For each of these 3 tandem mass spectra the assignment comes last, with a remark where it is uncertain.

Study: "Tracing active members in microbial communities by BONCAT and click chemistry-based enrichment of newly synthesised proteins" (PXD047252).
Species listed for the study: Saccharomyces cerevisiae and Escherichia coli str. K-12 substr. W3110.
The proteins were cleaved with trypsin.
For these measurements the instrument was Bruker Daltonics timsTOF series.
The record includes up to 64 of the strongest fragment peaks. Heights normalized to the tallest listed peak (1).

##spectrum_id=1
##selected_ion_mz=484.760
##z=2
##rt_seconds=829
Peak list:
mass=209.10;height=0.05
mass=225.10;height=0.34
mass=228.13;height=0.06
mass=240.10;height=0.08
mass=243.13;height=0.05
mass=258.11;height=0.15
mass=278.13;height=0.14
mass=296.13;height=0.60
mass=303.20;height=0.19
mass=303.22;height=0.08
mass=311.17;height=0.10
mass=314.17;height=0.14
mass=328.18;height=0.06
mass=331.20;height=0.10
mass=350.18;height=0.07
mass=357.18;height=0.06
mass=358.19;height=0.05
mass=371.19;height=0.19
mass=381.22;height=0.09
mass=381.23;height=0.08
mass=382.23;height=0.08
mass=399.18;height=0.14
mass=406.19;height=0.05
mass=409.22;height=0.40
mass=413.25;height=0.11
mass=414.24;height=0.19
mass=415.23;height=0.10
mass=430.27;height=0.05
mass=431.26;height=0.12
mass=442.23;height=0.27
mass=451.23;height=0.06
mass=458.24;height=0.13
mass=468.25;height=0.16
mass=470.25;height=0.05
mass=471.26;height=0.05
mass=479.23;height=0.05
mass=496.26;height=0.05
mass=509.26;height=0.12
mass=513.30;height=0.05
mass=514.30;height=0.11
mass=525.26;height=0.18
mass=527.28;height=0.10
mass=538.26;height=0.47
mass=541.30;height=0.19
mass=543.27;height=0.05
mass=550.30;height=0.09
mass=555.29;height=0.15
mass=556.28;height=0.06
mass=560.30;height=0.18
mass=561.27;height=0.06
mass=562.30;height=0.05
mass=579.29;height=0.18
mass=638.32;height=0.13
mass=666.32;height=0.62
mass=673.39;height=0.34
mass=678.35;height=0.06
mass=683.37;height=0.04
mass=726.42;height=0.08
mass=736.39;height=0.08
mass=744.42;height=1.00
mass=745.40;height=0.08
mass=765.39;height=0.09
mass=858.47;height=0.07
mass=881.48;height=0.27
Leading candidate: SHAIEQVGK
Confidence: 0.99
Next best: none in contention
Theoretical neutral mass: 967.5087 Da; Bonds covered: 7 of 8; Source protein: Ketol-acid reductoisomerase (NADP(+)) (ilvC, P58256)
Peak labels:
303.20 y3 +VGK
431.26 y4 +Q
560.30 y5 +E
673.39 y6 +I
744.42 y7 +A
881.48 y8 +H
225.10 b2 +SH
296.13 b3 +A
409.22 b4 +I
538.26 b5 +E
666.32 b6 +Q
765.39 b7 +V
413.25 y4-H2O
414.24 y4-NH3
543.27 y5-NH3
726.42 y7-H2O
278.13 b3-H2O
638.32 a6
228.13 int QV
243.13 int IE
357.18 int EQV
371.19 int IEQ
442.23 int AIEQ
451.23 int HAIE

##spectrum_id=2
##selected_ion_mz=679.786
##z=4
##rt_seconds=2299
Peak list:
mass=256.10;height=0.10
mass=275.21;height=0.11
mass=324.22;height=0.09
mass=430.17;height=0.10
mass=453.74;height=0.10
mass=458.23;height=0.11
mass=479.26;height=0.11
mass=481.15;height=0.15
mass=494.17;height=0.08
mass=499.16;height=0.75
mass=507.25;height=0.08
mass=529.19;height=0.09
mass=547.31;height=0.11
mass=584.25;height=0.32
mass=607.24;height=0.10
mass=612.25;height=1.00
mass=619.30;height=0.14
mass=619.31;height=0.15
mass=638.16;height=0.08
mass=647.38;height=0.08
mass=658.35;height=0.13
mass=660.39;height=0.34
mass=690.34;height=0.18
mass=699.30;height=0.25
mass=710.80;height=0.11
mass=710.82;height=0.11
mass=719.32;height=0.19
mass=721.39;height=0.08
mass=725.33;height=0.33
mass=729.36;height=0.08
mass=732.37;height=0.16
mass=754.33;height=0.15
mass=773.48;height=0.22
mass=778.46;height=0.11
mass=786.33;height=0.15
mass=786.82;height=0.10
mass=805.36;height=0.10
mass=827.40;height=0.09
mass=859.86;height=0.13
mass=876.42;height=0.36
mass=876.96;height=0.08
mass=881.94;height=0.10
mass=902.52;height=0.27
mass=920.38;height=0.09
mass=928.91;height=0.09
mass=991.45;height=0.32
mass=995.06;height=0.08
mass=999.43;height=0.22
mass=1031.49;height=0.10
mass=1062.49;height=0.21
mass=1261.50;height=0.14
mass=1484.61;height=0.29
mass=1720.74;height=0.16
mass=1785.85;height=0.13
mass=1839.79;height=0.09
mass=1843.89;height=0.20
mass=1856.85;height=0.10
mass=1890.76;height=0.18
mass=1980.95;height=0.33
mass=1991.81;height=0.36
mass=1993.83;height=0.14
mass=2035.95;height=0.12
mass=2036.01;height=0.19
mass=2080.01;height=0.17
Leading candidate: HMDDIISGEFSSGMM[Oxidation]ADWANDDKK
Confidence: 0.50
Next best: HMDDIISGEFSSGM[Oxidation]MADWANDDKK, 0.50
Source protein: Ketol-acid reductoisomerase (NADP(+)) (ilvC, P58256)
Peak labels for the first candidate:
275.21 y2 +KK
619.31 y5 +NDD
690.34 y6 +A
876.42 y7 +W
991.45 y8 +D
1062.49 y9 +A
699.30 y12++ +GMM[Oxidation]
1484.61 y13 +S
786.33 y14++ +S
859.86 y15++ +F
1991.81 y18 +SGE
499.16 b4
612.25 b5 +I
725.33 b6 +I
754.33 y14-CH4SO++
481.15 b4-H2O
584.25 a5

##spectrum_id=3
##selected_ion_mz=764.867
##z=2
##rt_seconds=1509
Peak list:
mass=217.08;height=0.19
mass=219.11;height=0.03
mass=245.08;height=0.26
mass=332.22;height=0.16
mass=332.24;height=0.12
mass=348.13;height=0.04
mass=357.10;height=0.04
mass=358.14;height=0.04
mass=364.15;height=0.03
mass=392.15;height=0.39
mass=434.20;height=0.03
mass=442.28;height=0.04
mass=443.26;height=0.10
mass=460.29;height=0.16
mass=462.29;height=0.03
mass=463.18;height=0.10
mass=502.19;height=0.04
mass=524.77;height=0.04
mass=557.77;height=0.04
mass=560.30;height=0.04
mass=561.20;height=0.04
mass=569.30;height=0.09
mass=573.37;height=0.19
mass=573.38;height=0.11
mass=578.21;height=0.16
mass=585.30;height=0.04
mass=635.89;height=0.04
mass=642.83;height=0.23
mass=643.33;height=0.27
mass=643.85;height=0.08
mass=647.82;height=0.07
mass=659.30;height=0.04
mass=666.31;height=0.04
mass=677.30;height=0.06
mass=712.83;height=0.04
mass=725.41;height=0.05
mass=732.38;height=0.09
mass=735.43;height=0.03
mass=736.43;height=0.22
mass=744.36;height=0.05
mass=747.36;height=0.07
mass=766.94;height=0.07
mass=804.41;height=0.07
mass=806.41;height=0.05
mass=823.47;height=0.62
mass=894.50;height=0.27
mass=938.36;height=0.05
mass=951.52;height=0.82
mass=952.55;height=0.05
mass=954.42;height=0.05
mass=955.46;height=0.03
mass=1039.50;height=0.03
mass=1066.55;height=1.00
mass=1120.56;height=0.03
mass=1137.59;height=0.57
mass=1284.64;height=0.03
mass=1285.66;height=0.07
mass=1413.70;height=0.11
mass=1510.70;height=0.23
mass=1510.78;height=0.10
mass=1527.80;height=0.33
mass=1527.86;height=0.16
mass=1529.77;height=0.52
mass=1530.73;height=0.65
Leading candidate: DEFADGASYLQGKK
Confidence: 0.99
Next best: none in contention
Theoretical neutral mass: 1527.7205 Da; Bonds covered: 11 of 13; Source protein: Ketol-acid reductoisomerase (NADP(+)) (ilvC, P58256)
Peak labels:
332.22 y3 +GKK
460.29 y4 +Q
573.37 y5 +L
736.43 y6 +Y
823.47 y7 +S
894.50 y8 +A
951.52 y9 +G
1066.55 y10 +D
1137.59 y11 +A
569.30 y11++
1284.64 y12 +F
642.83 y12++
1413.70 y13 +E
245.08 b2 +DE
392.15 b3 +F
463.18 b4 +A
578.21 b5 +D
442.28 y4-H2O
443.26 y4-NH3
524.77 y10-H2O++
1120.56 y11-NH3
560.30 y11-H2O++
938.36 b9-H2O
217.08 a2
364.15 a3
219.11 int FA
643.33 y12++ 13C